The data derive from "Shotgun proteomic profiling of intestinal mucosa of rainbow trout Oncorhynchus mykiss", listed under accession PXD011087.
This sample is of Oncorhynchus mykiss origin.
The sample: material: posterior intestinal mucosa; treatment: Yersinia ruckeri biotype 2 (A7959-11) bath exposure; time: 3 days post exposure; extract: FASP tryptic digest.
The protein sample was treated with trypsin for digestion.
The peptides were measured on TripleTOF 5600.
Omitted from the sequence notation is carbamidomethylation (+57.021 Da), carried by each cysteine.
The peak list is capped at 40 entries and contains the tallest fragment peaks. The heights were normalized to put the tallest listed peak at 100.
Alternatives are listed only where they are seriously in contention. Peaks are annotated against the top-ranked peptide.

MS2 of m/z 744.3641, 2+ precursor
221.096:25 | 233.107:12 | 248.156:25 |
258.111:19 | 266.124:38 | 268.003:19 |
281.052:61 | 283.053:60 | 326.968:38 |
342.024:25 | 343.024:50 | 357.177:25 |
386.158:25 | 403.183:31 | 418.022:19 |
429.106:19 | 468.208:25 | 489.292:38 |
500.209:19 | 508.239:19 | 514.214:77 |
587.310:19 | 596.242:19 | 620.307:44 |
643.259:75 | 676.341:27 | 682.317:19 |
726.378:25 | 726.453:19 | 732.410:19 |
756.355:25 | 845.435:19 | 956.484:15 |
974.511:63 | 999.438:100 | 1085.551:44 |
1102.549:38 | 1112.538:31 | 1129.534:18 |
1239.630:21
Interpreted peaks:
248.156 y2 +TK
974.511 y8
1239.630 y10 +HQ
386.158 b3 +(-17.03)-QHH
514.214 b4 +Q
643.259 b5 +E
756.355 b6 +L
999.438 b8 +QD
500.209 b8 2+
587.310 y5-NH3
1085.551 y9-NH3
357.177 internal LQD
403.183 internal HHQ
Interpretation: (-17.03)-QHHQELQDLQTK
Chance of being right: 99%
Molecular formula: C63H98N20O22
Calculated mass: 1486.7165 Da
Precursor mass error: -1.9 ppm
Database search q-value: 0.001
Measured neutral mass: 1486.714 Da
Order not shown by the fragments: Q1-H2, Q7-D8, L9-Q10, T11-K12